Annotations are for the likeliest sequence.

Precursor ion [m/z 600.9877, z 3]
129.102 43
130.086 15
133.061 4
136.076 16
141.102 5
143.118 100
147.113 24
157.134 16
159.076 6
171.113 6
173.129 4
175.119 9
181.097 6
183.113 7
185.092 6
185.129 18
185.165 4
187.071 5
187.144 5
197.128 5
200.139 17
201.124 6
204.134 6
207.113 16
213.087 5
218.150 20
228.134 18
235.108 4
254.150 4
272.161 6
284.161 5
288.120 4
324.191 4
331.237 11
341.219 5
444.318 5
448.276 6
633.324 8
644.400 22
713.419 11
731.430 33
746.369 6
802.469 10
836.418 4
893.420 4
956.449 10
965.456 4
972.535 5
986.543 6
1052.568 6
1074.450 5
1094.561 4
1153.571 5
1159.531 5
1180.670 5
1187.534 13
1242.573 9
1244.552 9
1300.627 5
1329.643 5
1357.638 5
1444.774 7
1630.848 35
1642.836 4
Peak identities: 147.113 y1, 218.150 y2, 331.237 y3, 444.318 y4, 1052.568 y9, 1180.670 y10, 1444.774 y12, 1630.848 y14, 171.113 b1, 228.134 b2, 1244.552 b10, 1357.638 b11, 129.102 y1-H2O, 130.086 y1-NH3, 201.124 y2-NH3, 143.118 a1, 200.139 a2, 1329.643 a11, 157.134 internal IA-CO, 159.076 internal GE-CO, 185.129 internal IA, 187.071 internal GE, 288.120 internal GET, 341.219 internal NII, 136.076 immonium Y
First choice: [+57.0215]-LGETYKDHENIIIAK - 90%
Theoretical neutral mass: 1799.9418 Da
Explained intensity: 59%
Cleavages seen: 10 of 14
From protein: Protein disulfide-isomerase (P4hb, P09103)
Species: Mus musculus
Observed mass: 1799.941 Da
Order taken from the database: T4-Y5, D7-N10

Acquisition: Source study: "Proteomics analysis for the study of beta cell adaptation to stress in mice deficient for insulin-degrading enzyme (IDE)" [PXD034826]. The specimen is from Mus musculus. Protease used: trypsin. The experiment used timsTOF as its mass spectrometer. Note that fragments of known charge are reported as if singly charged.